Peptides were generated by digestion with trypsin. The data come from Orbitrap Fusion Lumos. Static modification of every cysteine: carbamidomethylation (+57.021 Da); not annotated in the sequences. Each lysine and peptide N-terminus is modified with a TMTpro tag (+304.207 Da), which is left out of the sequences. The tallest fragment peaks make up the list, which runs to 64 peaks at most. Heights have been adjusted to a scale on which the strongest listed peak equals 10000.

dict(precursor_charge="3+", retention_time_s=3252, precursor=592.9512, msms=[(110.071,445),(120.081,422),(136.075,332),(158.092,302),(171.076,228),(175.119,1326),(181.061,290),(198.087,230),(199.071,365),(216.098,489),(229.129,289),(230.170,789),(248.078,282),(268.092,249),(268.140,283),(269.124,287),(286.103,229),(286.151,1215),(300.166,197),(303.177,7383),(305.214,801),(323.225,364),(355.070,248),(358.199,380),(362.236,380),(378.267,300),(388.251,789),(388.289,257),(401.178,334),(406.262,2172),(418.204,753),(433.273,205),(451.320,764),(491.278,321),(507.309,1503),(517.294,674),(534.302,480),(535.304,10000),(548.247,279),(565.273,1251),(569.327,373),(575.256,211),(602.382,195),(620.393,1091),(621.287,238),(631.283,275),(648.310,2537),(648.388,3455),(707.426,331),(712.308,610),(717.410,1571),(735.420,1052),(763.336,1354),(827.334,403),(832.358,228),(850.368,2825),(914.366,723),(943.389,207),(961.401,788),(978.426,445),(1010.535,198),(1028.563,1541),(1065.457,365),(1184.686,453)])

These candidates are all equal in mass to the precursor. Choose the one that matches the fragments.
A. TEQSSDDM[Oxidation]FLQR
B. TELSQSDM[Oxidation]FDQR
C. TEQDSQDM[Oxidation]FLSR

The answer is B, TELSQSDM[Oxidation]FDQR.

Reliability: 99%
Explained peaks: 535.304 -> b(2) | 303.177 -> y(2) | 648.388 -> b(3) | 850.368 -> y(7)-CH4SO | 648.310 -> y(5)-CH4SO | 406.262 -> b(1) | 717.410 -> b(4)-H2O | 507.309 -> a(2) | 763.336 -> y(6)-CH4SO | 175.119 -> y(1) | 565.273 -> y(4) | 286.151 -> y(2)-NH3 | 620.393 -> a(3) | 735.420 -> b(4) | 305.214 -> tag ion | 418.204 -> y(3) | 914.366 -> y(7) | 517.294 -> b(2)-H2O | 712.308 -> y(5) | 216.098 -> SQ internal | 978.426 -> y(8)-CH4SO | 120.081 -> immonium F | 827.334 -> y(6) | 1065.457 -> y(9)-CH4SO | 401.178 -> y(3)-NH3 | 707.426 -> a(4) | 158.092 -> y(1)-NH3 | 378.267 -> a(1) | 548.247 -> y(4)-NH3 | 198.087 -> SQ-H2O internal